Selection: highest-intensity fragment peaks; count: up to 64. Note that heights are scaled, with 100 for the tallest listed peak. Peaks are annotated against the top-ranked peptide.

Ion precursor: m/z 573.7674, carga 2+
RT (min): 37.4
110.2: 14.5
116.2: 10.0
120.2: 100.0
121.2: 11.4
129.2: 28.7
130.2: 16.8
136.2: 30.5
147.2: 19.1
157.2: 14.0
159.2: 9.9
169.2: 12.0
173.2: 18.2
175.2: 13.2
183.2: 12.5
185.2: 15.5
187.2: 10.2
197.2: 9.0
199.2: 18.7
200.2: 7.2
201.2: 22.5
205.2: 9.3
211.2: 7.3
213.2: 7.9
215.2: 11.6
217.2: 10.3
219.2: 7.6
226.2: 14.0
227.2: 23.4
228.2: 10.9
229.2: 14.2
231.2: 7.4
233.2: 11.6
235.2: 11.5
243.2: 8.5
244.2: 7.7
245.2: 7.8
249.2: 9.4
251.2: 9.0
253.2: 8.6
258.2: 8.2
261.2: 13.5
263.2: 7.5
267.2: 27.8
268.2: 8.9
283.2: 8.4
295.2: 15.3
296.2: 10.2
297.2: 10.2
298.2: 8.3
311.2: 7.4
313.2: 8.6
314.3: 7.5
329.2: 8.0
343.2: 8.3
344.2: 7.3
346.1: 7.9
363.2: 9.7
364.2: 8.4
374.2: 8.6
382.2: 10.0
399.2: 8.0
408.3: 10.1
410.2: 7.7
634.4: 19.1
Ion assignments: {"129.2": "y1-H2O", "267.2": "a2", "634.4": "y5", "147.2": "y1", "295.2": "b2", "261.2": "y2", "408.3": "y3", "382.2": "b3", "243.2": "y2-H2O"}
Sequence: FFSMPEFNK (confidence 0.99)
Mods: none | Elemental formula: C55H75N11O14S | Theoretical neutral mass: 1145.5216 Da | Precursor mass error: -1.2 ppm | Share of listed intensity explained: 18% | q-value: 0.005 | Residues the ladder does not order: P5-E6

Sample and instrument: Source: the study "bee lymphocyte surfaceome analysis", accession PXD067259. Sample source (organism): Apis mellifera. Sample details: material: hemocytes; extract: cell-surface tryptic shaving peptides. The digestion used trypsin. The fragmentation method was HCD, and the measurements were made on Orbitrap Exploris 240. Fragment masses are of low resolution, good to about 0.5 m/z.